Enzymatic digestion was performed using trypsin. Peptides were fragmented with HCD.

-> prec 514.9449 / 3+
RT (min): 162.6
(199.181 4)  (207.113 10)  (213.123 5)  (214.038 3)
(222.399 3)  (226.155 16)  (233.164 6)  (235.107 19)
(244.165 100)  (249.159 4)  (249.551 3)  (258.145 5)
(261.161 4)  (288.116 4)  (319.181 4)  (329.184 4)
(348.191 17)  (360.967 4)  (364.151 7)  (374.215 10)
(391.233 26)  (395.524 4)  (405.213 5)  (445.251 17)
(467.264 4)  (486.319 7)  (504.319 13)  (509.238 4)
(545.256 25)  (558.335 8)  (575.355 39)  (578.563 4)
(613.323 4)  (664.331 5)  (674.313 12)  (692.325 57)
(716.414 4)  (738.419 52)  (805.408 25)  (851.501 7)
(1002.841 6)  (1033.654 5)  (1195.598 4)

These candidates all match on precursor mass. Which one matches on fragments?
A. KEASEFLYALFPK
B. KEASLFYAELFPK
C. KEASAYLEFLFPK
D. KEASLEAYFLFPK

Final answer: A, KEASEFLYALFPK.

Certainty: confident
Assignments: 207.11 int(YA-CO); 226.16 y2-H2O; 233.16 int(FL-CO); 235.11 int(YA); 244.17 y2; 258.15 b2; 261.16 int(FL); 288.12 int(EAS); 329.18 b3; 348.19 int(LYA); 364.15 int(SEF); 391.23 y3; 504.32 y4; 545.26 b5; 575.36 y5; 664.33 a6; 674.31 b6-H2O; 692.33 b6; 738.42 y6; 805.41 b7; 851.50 y7